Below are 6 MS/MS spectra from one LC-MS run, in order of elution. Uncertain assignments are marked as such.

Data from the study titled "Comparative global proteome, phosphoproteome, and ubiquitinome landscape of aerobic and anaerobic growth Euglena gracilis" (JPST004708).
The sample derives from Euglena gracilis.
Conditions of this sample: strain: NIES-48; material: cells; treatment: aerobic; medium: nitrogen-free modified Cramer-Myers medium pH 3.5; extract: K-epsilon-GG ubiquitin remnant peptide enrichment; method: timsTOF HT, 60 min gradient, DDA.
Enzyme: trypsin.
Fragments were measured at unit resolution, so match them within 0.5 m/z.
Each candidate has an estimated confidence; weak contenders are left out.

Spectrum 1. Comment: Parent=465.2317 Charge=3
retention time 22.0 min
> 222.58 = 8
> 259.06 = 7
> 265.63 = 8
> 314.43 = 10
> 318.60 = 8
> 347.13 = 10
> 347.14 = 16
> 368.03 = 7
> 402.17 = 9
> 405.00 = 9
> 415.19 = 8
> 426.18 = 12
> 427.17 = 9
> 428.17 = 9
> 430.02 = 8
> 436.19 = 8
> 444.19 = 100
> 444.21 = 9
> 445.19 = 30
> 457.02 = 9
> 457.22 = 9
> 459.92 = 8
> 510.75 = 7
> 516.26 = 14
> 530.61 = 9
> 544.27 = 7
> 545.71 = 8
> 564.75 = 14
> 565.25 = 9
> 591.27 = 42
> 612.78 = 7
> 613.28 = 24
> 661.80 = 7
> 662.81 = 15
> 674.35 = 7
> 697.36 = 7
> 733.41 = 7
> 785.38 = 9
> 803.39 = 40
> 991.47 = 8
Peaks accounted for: 444.19 is y4; 591.27 is y5; 803.39 is b8; 613.28 is y11^2; 347.14 is y3; 516.26 is b5; 564.75 is y10^2; 426.18 is y4-18; 785.38 is b8-18; 402.17 is b8^2; 991.47 is y9; 222.58 is y4^2; 661.80 is y12^2; 674.35 is b7
First choice: APPHLTGEFPGDR, probability 99%
Matched intensity: 56%
Bonds covered: 9 of 12
Order taken from the database: T6-G7, G11-R13

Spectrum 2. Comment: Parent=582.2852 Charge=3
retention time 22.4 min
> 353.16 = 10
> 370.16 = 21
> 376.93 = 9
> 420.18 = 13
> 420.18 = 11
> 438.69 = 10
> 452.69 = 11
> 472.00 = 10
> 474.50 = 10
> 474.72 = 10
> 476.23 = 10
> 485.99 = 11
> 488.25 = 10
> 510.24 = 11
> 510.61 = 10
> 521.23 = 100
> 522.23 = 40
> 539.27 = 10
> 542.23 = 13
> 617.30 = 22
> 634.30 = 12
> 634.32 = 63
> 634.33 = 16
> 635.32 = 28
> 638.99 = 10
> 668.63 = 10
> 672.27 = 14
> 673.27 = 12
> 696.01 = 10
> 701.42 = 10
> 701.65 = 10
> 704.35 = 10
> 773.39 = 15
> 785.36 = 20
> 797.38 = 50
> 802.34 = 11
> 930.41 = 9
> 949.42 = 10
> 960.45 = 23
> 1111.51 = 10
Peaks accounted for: 521.23 is y5; 634.32 is y6; 797.38 is y7; 522.23 is y5+i; 960.45 is y8; 617.30 is y6-17; 785.36 is b6; 672.27 is b5; 420.18 is y4; 1111.51 is b8; 539.27 is b4-18 or y13^3; 474.72 is b7^2; 930.41 is b7-18
First choice: EGQK(gg)DIYYITGESK, probability 90%
Matched intensity: 55%
Bonds covered: 6 of 13
Order taken from the database: E1-D5, G11-K14

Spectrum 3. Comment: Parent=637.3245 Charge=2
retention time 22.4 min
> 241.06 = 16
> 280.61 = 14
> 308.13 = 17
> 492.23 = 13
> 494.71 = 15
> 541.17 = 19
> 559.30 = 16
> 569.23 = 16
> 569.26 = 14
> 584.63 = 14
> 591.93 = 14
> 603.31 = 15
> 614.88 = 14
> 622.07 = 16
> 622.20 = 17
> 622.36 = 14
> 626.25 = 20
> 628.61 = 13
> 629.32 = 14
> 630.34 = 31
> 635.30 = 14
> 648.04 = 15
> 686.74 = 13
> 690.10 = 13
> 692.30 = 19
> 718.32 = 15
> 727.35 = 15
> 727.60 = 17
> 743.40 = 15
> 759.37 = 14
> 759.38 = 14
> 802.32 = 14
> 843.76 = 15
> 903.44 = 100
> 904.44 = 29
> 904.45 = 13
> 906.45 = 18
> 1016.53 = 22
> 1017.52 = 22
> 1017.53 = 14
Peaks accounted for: 903.44 is y9; 630.34 is y6; 904.44 is y9+i; 1016.53 is y10; 626.25 is b6-18; 559.30 is y5; 241.06 is b2-17; 759.38 is y7
First choice: EQIGSEALEAAR, probability 90%
Matched intensity: 34%
Bonds covered: 5 of 11
Protein match: Large ribosomal subunit protein uL16 (RPL10, Q39724)
Order taken from the database: E1-Q2, G4-S5, L8-R12

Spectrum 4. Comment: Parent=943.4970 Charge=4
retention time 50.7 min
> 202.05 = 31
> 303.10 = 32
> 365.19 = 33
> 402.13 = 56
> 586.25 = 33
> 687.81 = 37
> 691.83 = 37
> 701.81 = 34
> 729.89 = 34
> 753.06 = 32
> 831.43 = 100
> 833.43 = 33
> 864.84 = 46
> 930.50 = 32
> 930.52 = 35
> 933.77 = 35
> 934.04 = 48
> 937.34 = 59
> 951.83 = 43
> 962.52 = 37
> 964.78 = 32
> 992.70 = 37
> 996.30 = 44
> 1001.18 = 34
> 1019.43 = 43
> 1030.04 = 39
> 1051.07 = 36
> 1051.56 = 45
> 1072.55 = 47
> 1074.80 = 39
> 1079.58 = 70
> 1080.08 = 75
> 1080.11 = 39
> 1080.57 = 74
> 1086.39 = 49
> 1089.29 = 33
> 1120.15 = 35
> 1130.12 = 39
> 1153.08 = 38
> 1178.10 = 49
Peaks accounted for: 831.43 is y6; 1080.08 is y19^2; 402.13 is b4; 1086.39 is y30^3; 864.84 is b18^2; 1051.56 is y18^2; 930.52 is y7; 1001.18 is y27^3; 586.25 is b6; 202.05 is b2
First choice: NSAELAGKPDVDGFLVGGASLKPEFLDIVAAYK(gg)HK, probability 85%
Matched intensity: 29%
Bonds covered: 10 of 34
Protein match: Triosephosphate isomerase (Q6VEG6)
Order taken from the database: N1-S2, A3-E4, G7-K8, P9-V16, A19-I28, A30-K35

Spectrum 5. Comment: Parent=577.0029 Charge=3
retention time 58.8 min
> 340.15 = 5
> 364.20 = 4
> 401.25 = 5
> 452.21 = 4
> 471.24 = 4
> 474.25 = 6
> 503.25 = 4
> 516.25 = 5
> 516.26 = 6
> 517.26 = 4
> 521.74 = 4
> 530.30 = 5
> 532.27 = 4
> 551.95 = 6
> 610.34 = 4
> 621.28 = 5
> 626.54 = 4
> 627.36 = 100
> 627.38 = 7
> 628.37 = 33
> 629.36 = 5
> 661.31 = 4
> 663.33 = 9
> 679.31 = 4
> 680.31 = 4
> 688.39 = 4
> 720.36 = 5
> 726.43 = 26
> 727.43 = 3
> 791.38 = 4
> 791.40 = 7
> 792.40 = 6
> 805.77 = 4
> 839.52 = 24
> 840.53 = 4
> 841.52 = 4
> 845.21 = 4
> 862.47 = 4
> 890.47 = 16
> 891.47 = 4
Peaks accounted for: -
First choice: no reliable match

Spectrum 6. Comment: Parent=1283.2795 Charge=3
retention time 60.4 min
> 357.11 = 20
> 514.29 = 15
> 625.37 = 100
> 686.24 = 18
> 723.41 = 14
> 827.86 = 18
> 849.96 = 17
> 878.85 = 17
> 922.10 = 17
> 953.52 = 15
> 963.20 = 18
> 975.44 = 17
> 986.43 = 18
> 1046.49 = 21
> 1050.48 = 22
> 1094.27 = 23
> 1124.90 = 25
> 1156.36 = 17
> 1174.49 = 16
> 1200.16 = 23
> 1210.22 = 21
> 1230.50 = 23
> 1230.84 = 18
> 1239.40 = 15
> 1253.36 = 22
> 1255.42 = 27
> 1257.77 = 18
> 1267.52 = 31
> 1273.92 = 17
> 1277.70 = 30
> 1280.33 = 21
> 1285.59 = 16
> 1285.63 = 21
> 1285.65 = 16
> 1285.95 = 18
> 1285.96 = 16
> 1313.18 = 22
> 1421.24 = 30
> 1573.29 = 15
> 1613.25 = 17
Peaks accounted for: 625.37 is b6; 1277.70 is precursor-18^3; 1230.50 is y21^2; 827.86 is y14^2; 986.43 is y17^2; 1285.59 is b23^2
First choice: ALVDLLPPIDVIENDPYNSDPYDTELMSDDVLEK, probability 60%